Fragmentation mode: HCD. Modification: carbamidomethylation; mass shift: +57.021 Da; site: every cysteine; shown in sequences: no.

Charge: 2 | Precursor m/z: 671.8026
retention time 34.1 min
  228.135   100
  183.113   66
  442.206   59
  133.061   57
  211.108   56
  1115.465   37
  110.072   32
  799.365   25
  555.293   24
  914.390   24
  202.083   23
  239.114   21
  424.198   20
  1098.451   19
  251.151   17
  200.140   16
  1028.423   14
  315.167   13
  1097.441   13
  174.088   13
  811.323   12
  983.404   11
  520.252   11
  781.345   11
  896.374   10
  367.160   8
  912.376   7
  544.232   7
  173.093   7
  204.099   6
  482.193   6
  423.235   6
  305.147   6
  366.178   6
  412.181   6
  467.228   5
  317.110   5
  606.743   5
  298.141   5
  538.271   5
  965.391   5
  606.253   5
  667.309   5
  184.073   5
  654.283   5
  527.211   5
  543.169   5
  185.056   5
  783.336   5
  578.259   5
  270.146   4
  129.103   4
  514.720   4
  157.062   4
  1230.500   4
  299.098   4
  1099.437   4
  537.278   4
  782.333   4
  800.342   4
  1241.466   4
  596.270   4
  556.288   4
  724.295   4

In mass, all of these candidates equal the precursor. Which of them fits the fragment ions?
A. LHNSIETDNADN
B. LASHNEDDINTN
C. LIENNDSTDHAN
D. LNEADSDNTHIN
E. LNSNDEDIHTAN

Choose E, LNSNDEDIHTAN. The counts of b and y ions that match are 2 for A, 1 for B, 2 for C, 5 for D and 12 for E.

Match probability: 0.99
Ion assignments:
* 133.061 = y1
* 204.099 = y2
* 305.147 = y3
* 442.206 = y4
* 555.293 = y5
* 799.365 = y7
* 914.390 = y8
* 1028.423 = y9
* 514.720 = y9++
* 1115.465 = y10
* 228.135 = b2
* 315.167 = b3
* 424.198 = y4-H2O
* 537.278 = y5-H2O
* 781.345 = y7-H2O
* 782.333 = y7-NH3
* 896.374 = y8-H2O
* 606.253 = y11-H2O++
* 606.743 = y11-NH3++
* 211.108 = b2-NH3
* 298.141 = b3-NH3
* 412.181 = b4-NH3
* 527.211 = b5-NH3
* 200.140 = a2
* 173.093 = internal TA
* 174.088 = internal NS-CO
* 184.073 = internal NS-H2O
* 202.083 = internal NS
* 239.114 = internal HT
* 251.151 = internal IH
* 299.098 = internal SND-H2O
* 317.110 = internal SND
* 366.178 = internal DIH
* 423.235 = internal IHTA
* 467.228 = internal DIHT
* 110.072 = immonium H